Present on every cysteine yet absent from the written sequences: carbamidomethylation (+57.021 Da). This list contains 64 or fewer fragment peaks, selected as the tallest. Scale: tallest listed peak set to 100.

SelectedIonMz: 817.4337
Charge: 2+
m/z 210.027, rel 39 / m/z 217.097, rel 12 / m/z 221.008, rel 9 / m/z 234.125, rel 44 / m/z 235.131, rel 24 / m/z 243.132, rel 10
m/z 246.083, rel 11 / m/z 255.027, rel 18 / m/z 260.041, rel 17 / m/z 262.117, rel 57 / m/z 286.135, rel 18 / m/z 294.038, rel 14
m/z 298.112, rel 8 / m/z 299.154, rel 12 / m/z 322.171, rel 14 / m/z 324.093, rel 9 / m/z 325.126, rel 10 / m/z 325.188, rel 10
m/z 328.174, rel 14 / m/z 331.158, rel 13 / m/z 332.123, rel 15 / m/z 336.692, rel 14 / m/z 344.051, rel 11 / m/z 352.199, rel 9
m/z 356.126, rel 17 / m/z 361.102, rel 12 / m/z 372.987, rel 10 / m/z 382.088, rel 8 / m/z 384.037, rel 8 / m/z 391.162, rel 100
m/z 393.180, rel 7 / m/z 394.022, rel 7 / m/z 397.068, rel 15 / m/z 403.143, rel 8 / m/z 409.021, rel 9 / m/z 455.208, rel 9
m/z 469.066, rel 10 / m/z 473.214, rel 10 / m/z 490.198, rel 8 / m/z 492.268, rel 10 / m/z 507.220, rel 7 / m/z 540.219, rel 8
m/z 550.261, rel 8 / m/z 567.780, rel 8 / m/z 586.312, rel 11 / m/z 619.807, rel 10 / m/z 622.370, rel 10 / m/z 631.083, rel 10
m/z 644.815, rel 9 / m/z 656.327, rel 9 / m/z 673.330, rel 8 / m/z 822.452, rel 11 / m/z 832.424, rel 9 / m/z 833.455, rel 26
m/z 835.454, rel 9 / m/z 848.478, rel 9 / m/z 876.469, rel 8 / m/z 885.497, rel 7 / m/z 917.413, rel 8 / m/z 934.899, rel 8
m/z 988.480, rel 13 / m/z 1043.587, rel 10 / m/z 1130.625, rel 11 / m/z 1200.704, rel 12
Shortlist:
1. NFEISPIPNNFLTK [90%]
Modifications: none; Theoretical neutral mass: 1632.8512 Da; Precursor mass error: +1.0 ppm; Intensity explained: 30%; Bond coverage: 5 of 13; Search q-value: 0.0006; Source protein: Membrane-anchored lipid-binding protein YSP2 (YSP2, Q06681); Position in protein: 888-901; Taxon: Saccharomyces cerevisiae
Assignments: 391.162 -> b3 | 262.117 -> b2 | 234.125 -> a2 | 833.455 -> y7 | 1130.625 -> y10 | 473.214 -> internal PNNF | 325.188 -> internal IPN | 1043.587 -> y9

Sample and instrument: The sample was prepared from Saccharomyces cerevisiae. Recorded for this sample: material: mitochondria. Proteolytic enzyme: trypsin. Spectra from impact II. Peaks come from MaxQuant's processed lists, in which most multiply charged fragments are given as 1+.